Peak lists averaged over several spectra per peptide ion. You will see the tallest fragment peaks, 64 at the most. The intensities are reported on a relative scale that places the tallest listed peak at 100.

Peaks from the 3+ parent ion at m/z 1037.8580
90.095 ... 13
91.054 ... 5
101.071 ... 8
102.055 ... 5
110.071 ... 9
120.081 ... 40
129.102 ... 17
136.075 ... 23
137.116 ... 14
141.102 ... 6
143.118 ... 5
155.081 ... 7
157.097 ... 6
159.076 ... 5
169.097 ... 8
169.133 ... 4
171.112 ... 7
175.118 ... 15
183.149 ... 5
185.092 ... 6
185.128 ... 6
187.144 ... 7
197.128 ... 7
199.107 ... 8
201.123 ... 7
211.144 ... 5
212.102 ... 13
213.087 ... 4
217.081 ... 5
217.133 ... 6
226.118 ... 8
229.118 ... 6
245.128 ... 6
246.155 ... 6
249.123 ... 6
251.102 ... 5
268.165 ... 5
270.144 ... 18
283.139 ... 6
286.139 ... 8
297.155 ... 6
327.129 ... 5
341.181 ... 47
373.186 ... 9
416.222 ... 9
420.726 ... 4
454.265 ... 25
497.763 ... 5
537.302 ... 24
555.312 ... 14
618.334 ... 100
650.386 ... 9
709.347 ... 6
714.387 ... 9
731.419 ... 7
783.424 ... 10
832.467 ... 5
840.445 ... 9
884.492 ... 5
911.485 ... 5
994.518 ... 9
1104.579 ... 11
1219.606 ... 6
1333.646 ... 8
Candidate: TGAA(me3)LTLDGATFSSETTLNNGTNTIPFQAR - low, 60%
Peak assignments:
90.095 ... 13 "unknown"
91.054 ... 5 "unknown"
101.071 ... 8 "imm. Q"
102.055 ... 5 "imm. E"
110.071 ... 9 "unknown"
120.081 ... 40 "imm. F"
129.102 ... 17 "unknown"
136.075 ... 23 "unknown"
137.116 ... 14 "unknown"
141.102 ... 6 "unknown"
143.118 ... 5 "unknown"
155.081 ... 7 "unknown"
157.097 ... 6 "unknown"
159.076 ... 5 "b2"
169.097 ... 8 "unknown"
169.133 ... 4 "unknown"
171.112 ... 7 "unknown"
175.118 ... 15 "y1"
183.149 ... 5 "unknown"
185.092 ... 6 "unknown"
185.128 ... 6 "unknown"
187.144 ... 7 "unknown"
197.128 ... 7 "unknown"
199.107 ... 8 "unknown"
201.123 ... 7 "unknown"
211.144 ... 5 "unknown"
212.102 ... 13 "b3-H2O"
213.087 ... 4 "unknown"
217.081 ... 5 "unknown"
217.133 ... 6 "unknown"
226.118 ... 8 "unknown"
229.118 ... 6 "unknown"
245.128 ... 6 "unknown"
246.155 ... 6 "y2"
249.123 ... 6 "unknown"
251.102 ... 5 "unknown"
268.165 ... 5 "unknown"
270.144 ... 18 "unknown"
283.139 ... 6 "unknown"
286.139 ... 8 "int LDG"
297.155 ... 6 "unknown"
327.129 ... 5 "unknown"
341.181 ... 47 "unknown"
373.186 ... 9 "int PFQ"
416.222 ... 9 "unknown"
420.726 ... 4 "unknown"
454.265 ... 25 "unknown"
497.763 ... 5 "unknown"
537.302 ... 24 "unknown"
555.312 ... 14 "unknown"
618.334 ... 100 "y5"
650.386 ... 9 "unknown"
709.347 ... 6 "unknown"
714.387 ... 9 "y6-NH3"
731.419 ... 7 "y6"
783.424 ... 10 "unknown"
832.467 ... 5 "y7"
840.445 ... 9 "unknown"
884.492 ... 5 "unknown"
911.485 ... 5 "unknown"
994.518 ... 9 "unknown"
1104.579 ... 11 "y10"
1219.606 ... 6 "unknown"
1333.646 ... 8 "unknown"

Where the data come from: Source organism: Escherichia coli. Fragmented by HCD.